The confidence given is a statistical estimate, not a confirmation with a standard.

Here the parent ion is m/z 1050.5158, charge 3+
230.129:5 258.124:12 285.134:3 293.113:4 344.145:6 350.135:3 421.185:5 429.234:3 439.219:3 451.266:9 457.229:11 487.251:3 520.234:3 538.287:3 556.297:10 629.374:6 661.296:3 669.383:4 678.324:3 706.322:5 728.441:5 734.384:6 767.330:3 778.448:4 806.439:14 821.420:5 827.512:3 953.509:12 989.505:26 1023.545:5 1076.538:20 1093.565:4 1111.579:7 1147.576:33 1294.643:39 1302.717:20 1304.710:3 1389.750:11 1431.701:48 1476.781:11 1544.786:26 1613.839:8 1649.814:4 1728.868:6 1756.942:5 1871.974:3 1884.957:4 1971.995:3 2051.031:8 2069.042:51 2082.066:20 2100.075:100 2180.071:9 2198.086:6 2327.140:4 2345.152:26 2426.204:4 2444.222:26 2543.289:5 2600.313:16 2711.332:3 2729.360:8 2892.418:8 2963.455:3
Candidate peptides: {"WAYEGVVFEPSGVDHSSPGSSFVVGGQIVR": "99%"}
Mods: none
Mass error: +0.0 ppm
Matched intensity: 39%
Bond coverage: 19 of 29
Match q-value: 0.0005
Order taken from the database: G12-V13, P18-F22, G25-R30
Peak labels:
a_2 230.129
b_2 258.124
internal YEG 350.135
b_3 421.185
y_6 629.374
a_6 678.324
b_6 706.322
y_7 728.441
y_8 827.512
y_13 1302.717
y_14 1389.750
y_15 1476.781
y_16 1613.839
y_17 1728.868
y_19 1884.957
y_20 1971.995
y_21-H2O 2051.031
y_21 2069.042
y_22-H2O 2180.071
y_22 2198.086
y_23-H2O 2327.140
y_23 2345.152
y_24-H2O 2426.204
y_24 2444.222
y_25 2543.289
y_26 2600.313
y_27-H2O 2711.332
y_27 2729.360
y_28 2892.418
y_29 2963.455

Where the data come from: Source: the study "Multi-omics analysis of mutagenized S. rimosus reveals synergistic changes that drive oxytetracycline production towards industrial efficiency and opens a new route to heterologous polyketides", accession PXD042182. Sampled organism(s): Streptomyces rimosus subsp. rimosus. Recorded for this sample: material: cells. Proteolysis: trypsin. The peptides were measured on Q Exactive HF. The peak lists were processed by MaxQuant, which moves fragments of known charge to their 1+ m/z.